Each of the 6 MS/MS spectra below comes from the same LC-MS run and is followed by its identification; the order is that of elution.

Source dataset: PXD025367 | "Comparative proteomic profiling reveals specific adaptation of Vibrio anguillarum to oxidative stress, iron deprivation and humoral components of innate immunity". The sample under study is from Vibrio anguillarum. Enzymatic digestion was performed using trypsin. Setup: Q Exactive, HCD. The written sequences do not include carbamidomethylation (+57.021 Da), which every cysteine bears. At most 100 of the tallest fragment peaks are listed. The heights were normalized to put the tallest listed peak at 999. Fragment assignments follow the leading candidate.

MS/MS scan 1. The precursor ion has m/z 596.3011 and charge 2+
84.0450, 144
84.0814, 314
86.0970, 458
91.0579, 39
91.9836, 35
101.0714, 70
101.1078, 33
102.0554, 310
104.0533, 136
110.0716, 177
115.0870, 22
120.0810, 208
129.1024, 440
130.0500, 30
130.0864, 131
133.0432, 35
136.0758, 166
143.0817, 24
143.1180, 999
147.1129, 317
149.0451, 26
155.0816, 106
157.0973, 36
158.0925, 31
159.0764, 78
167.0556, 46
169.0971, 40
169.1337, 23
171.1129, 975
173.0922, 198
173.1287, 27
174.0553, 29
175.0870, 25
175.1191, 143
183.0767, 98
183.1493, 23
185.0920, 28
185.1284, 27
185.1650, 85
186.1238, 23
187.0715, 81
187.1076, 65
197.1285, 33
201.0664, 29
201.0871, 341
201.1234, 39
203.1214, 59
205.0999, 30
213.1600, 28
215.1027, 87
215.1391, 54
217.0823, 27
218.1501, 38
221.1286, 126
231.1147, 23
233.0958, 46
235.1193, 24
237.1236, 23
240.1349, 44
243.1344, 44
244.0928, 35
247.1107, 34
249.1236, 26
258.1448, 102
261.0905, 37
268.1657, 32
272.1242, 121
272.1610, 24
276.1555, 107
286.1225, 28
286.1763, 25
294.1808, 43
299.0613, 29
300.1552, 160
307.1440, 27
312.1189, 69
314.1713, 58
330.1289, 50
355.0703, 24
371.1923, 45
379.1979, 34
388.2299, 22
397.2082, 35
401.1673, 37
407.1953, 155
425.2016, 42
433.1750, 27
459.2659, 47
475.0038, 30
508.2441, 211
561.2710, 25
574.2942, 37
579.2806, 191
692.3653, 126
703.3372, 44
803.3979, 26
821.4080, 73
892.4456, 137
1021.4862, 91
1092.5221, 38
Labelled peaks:
y1 +K	147.1129
y2 +E	276.1555
y3 +M	407.1953
y4 +T	508.2441
y5 +A	579.2806
y6 +L	692.3653
y7 +E	821.4080
y8 +A	892.4456
y9 +E	1021.4862
y10 +A	1092.5221
b2 +VA	171.1129
b3 +E	300.1552
b4 +A	371.1923
y1-H2O	129.1024
y1-NH3	130.0864
y2-H2O	258.1448
y5-H2O	561.2710
y7-H2O	803.3979
a2	143.1180
a3	272.1610
int AT-H2O	155.0816
int AT	173.0922
int AE-H2O	183.0767
int LA	185.1284
int AE	201.0871
int TM-CO	205.0999
int EL-CO	215.1391
int TM	233.0958
int EL	243.1344
int ME	261.0905
int LAT-H2O	268.1657
int AEA	272.1242
int LAT	286.1763
int EAE-H2O	312.1189
int AEL	314.1713
int EAE	330.1289
int AEAE	401.1673
int ATME	433.1750
immonium E-H2O	84.0450
immonium K-NH3	84.0814
immonium L/I	86.0970
immonium K	101.1078
immonium E	102.0554
immonium M	104.0533
Likeliest peptide: VAEAELATMEK, confident, 99%
Error: +2.0 ppm
Bond coverage: 10 of 10
Taxon: Vibrio anguillarum
Neutral mass: 1190.588 Da
Order taken from the database: none

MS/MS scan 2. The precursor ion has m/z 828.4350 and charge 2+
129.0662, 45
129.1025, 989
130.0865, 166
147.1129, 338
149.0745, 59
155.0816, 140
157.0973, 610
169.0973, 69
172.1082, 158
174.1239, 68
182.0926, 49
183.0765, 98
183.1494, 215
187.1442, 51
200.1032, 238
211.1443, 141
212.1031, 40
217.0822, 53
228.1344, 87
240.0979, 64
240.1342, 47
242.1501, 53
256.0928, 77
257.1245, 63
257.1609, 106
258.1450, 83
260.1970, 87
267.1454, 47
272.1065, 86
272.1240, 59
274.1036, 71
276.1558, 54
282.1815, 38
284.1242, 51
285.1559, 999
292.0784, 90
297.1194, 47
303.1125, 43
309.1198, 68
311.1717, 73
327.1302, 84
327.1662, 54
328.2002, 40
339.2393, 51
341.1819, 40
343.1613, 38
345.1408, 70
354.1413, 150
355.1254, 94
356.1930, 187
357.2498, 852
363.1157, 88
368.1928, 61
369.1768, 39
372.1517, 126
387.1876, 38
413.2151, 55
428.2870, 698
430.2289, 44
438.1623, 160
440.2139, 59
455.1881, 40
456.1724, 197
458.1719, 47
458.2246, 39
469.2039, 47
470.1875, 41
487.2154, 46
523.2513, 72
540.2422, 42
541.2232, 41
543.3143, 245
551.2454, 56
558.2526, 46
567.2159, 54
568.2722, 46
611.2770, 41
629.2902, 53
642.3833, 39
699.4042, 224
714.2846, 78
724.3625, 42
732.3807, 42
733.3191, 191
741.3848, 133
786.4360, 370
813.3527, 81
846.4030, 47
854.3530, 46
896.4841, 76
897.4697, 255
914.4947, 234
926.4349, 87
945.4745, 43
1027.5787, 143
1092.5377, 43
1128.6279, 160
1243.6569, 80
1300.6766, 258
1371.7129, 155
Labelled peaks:
y1 +K	147.1129
y2 +I	260.1970
y3 +P	357.2498
y4 +A	428.2870
y5 +D	543.3143
y6 +V	642.3833
y7 +G	699.4042
y8 +S	786.4360
y9 +Q	914.4947
y10 +I	1027.5787
y11 +T	1128.6279
y12 +D	1243.6569
y13 +G	1300.6766
y14 +A	1371.7129
b2 +GV	157.0973
b3 +Q	285.1559
b4 +A	356.1930
b5 +G	413.2151
b7 +DT	629.2902
y1-NH3	130.0865
y3-H2O	339.2393
y9-H2O	896.4841
y9-NH3	897.4697
y15-H2O²⁺	741.3848
b3-H2O	267.1454
b7-H2O	611.2770
b8-H2O	724.3625
a2	129.1025
a3	257.1609
a4	328.2002
int AG	129.0662
int AP	169.0973
int QA-CO	172.1082
int PI-CO	183.1494
int QA	200.1032
int PI	211.1443
int DT	217.0822
int VQ	228.1344
int IQ	242.1501
int GDT-H2O	256.0928
int QAG	257.1245
int GVD	272.1240
int GDT	274.1036
int API	282.1815
int DAP	284.1242
int GVDA	343.1613
int AGDT	345.1408
int QAGD	372.1517
int GDTI	387.1876
int TIQS	430.2289
int DTIQ	458.2246
Likeliest peptide: GVQAGDTIQSGVDAPIK, confident, 99%
Error: +1.7 ppm
Bond coverage: 15 of 16
Taxon: Vibrio anguillarum
Neutral mass: 1654.855 Da
Order taken from the database: G1-V2

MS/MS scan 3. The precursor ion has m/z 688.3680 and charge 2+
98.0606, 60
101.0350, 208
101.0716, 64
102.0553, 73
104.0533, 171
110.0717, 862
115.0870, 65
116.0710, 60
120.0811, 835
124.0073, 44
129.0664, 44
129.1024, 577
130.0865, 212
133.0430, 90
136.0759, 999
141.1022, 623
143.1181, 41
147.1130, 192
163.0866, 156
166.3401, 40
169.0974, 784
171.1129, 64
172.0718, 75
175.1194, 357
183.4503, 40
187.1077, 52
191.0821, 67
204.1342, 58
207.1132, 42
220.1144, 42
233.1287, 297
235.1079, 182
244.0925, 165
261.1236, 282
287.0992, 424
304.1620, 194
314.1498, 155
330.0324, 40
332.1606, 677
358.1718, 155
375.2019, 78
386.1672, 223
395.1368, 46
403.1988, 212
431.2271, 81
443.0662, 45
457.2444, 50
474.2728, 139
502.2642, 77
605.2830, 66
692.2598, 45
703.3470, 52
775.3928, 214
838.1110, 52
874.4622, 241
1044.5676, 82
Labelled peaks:
y1 +R	175.1194
y2 +E	304.1620
y5 +ATE	605.2830
y7 +GI	775.3928
y8 +V	874.4622
y10 +AV	1044.5676
b2 +AP	169.0974
b3 +Y	332.1606
b4 +A	403.1988
b5 +V	502.2642
b3-H2O	314.1498
a2	141.1022
a4	375.2019
a5	474.2728
int AV-CO	143.1181
int AV	171.1129
int YA-CO	207.1132
int PY-CO	233.1287
int YA	235.1079
int PY	261.1236
int PYAV	431.2271
immonium E	102.0553
immonium Y	136.0759
Likeliest peptide: APYAVVGIATEER, confident, 99%
Error: +5.2 ppm
Bond coverage: 8 of 12
Taxon: Vibrio anguillarum
Neutral mass: 1374.721 Da
Order taken from the database: A1-P2, G7-I8, A9-E11

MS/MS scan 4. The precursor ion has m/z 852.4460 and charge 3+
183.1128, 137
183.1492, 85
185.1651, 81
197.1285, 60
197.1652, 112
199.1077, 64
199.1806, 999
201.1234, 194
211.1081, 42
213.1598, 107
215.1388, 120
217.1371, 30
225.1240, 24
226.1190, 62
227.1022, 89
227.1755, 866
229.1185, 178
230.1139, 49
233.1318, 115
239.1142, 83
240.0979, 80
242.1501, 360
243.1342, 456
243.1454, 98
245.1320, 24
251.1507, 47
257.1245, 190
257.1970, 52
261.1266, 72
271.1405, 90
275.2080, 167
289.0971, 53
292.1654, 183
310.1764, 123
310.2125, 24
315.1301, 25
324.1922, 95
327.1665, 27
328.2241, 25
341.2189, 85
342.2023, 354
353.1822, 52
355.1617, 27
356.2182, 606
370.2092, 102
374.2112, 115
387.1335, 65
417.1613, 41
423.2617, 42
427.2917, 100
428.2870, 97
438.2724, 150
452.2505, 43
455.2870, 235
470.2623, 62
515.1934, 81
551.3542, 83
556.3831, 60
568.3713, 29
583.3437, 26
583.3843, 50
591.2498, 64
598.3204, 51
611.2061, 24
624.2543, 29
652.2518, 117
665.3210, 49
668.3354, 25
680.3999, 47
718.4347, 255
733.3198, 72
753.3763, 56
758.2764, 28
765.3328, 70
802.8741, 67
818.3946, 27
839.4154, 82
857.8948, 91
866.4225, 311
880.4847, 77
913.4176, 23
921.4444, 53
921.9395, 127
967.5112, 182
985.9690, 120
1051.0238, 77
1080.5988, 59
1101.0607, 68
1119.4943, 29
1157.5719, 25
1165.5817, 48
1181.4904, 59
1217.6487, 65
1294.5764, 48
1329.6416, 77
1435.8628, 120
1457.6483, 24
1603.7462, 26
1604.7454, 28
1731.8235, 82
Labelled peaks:
y2 +KK	275.2080
y3 +Y	438.2724
y4 +L	551.3542
y5 +E	680.3999
y7 +AE	880.4847
y8 +S	967.5112
y9 +I	1080.5988
y10 +H	1217.6487
y12²⁺ +CQ	753.3763
y14²⁺ +PE	866.4225
y17²⁺ +LQQ	1051.0238
b2 +IL	227.1755
b3 +E	356.2182
b4 +V	455.2870
b5 +L	568.3713
y2-H2O	257.1970
y15-H2O²⁺	921.4444
y15-NH3²⁺	921.9395
y16-NH3²⁺	985.9690
a2	199.1806
a3	328.2241
a4	427.2917
int IS-H2O	183.1128
int VL-CO	185.1651
int PE-CO	199.1077
int IS	201.1234
int EV-H2O	211.1081
int VL	213.1598
int LE-CO	215.1388
int LE-H2O	225.1240
int QP	226.1190
int PE	227.1022
int EV	229.1185
int LQ	242.1501
int LE	243.1342
int HI	251.1507
int QQ	257.1245
int CQ	289.0971
int YK	292.1654
int LEV-H2O	324.1922
int VLQ	341.2189
int LEV	342.2023
int QPE	355.1617
int LQQ	370.2092
int PEC	387.1335
int SAEE	417.1613
int EVLQ	470.2623
int QPEC	515.1934
int PECQH	652.2518
int PECQHI	765.3328
Likeliest peptide: ILEVLQQPECQHISAEELYKK, confident, 99%
Error: +2.4 ppm
Bond coverage: 14 of 20
Taxon: Vibrio anguillarum
Neutral mass: 2554.316 Da
Order taken from the database: P8-E9, C10-Q11, A15-E16

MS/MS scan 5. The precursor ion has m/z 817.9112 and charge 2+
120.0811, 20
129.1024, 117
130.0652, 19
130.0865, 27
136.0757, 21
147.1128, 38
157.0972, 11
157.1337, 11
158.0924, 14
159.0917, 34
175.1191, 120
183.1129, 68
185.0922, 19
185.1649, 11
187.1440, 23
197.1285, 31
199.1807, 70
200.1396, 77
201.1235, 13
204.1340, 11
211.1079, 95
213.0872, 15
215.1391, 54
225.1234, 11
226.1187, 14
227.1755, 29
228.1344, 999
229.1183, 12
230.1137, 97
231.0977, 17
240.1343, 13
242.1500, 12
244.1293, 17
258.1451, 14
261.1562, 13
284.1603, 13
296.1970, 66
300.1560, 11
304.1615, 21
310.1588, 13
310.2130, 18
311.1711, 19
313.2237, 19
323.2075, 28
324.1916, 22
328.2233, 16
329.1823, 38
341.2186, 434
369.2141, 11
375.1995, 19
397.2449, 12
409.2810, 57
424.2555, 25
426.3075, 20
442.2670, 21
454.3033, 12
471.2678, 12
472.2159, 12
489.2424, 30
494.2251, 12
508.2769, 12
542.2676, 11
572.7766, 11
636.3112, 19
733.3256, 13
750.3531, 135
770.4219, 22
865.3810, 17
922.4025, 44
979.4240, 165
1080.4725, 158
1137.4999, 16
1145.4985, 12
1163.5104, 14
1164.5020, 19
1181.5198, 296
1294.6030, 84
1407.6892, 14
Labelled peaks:
y1 +R	175.1191
y2 +E	304.1615
y3 +A	375.1995
y4 +N	489.2424
y5 +F	636.3112
y6 +N	750.3531
y7 +D	865.3810
y8 +G	922.4025
y9 +G	979.4240
y10 +T	1080.4725
y11 +T	1181.5198
y12 +I	1294.6030
y13 +L	1407.6892
b2 +LN	228.1344
b3 +L	341.2186
b4 +I	454.3033
y1-NH3	158.0924
y4-NH3	472.2159
y6-NH3	733.3256
y11-H2O	1163.5104
y11-NH3	1164.5020
b2-NH3	211.1079
b3-H2O	323.2075
b3-NH3	324.1916
a2	200.1396
a3	313.2237
a4	426.3075
int IT-CO	187.1440
int IT-H2O	197.1285
int LI-CO	199.1807
int IT	215.1391
int LI	227.1755
int LIT-H2O	310.2130
int LIT	328.2233
int NLIT	442.2670
immonium F	120.0811
Likeliest peptide: LNLITTGGDNFNAER, confident, 99%
Error: +1.1 ppm
Bond coverage: 13 of 14
Taxon: Vibrio anguillarum
Neutral mass: 1633.808 Da
Order taken from the database: L1-N2

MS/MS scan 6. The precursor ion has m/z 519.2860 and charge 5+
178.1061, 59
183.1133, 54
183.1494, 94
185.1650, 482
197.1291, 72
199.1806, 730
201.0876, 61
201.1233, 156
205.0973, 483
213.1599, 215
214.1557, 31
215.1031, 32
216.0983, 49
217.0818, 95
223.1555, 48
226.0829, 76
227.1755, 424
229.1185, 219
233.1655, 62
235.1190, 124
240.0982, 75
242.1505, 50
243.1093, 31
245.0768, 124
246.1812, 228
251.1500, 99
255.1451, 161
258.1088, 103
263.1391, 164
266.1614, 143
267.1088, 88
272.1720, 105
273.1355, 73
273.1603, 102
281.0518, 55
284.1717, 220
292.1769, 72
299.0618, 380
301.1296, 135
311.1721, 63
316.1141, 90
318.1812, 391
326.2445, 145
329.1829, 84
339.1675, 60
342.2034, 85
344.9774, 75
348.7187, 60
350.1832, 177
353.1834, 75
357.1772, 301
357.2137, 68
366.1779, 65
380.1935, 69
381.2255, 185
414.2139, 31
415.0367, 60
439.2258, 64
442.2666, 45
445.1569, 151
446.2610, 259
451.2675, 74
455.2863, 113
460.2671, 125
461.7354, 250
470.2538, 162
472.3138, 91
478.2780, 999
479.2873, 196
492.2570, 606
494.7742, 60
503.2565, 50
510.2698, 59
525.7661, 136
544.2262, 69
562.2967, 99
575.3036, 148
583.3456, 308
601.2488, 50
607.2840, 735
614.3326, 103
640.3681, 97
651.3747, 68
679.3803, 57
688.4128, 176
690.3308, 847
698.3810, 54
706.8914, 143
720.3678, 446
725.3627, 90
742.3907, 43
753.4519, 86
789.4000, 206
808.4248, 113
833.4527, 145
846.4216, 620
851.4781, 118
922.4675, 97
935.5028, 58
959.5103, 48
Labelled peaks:
y2 +HK	284.1717
y3 +P	381.2255
y4 +P	478.2780
y6 +PI	688.4128
y7 +Y	851.4781
y8²⁺ +H	494.7742
y11²⁺ +SLI	651.3747
b2 +LV	213.1599
b3 +E	342.2034
b6 +HLS	679.3803
b7 +E	808.4248
b8 +N	922.4675
b8²⁺	461.7354
b9²⁺ +Q	525.7661
y2-H2O	266.1614
y4-H2O	460.2671
y12-NH3²⁺	706.8914
a2	185.1650
int IQS-H2O	311.1721
int IQS	329.1829
int VEH	366.1779
int EHL	380.1935
int IHY	414.2139
int IQSL	442.2666
int SLIH	451.2675
Likeliest peptide: LVEHLSENQIQSLIHYPIPPHK, confident, 98%
Error: +2.9 ppm
Bond coverage: 13 of 21
Neutral mass: 2591.394 Da
Order taken from the database: L1-V2, H4-S6, I10-Q11, S12-I14, P17-I18, H21-K22